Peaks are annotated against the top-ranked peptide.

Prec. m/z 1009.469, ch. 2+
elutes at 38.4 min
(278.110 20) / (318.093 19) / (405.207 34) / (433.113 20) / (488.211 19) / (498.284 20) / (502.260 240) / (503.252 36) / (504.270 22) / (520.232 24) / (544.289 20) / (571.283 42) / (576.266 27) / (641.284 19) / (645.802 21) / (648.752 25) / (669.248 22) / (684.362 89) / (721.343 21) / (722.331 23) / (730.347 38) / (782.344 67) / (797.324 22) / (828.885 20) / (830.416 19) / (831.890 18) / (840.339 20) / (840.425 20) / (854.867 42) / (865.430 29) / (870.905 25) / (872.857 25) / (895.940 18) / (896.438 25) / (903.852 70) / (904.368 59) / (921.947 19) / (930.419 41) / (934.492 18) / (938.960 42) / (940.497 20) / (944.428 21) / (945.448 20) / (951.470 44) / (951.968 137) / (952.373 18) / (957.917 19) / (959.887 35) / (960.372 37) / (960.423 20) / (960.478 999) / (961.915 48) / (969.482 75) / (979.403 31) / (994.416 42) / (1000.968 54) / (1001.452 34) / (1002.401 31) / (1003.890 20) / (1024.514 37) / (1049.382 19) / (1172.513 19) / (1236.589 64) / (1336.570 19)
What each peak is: 405.207 [y(3)], 502.260 [y(4)], 669.248 [y(5)], 782.344 [y(6)], 994.416 [y(8)], 1024.514 [b(8)], 1236.589 [b(10)], 571.283 [y(5)-98], 684.362 [y(6)-98], 896.438 [y(8)-98], 960.478 [precursor-98^2]
Sequences that fit:
- YVLSNQYRPDIS(ph)PTER	0.90
Theoretical neutral mass: 2016.9306 Da | Explained intensity: 51% | Bond coverage: 5 of 15 | Protein: Afadin (AFDN, P55196) | Protein positions: 644-659 | Organism: Homo sapiens | Measured neutral mass: 2016.923 Da

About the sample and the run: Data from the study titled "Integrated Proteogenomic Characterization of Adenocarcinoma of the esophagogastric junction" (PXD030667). Source species: Homo sapiens. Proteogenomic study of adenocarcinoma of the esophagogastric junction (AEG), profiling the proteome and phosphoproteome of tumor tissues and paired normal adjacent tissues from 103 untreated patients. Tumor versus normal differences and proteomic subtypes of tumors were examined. The proteins were cleaved with trypsin. For these measurements the instrument was autoflex.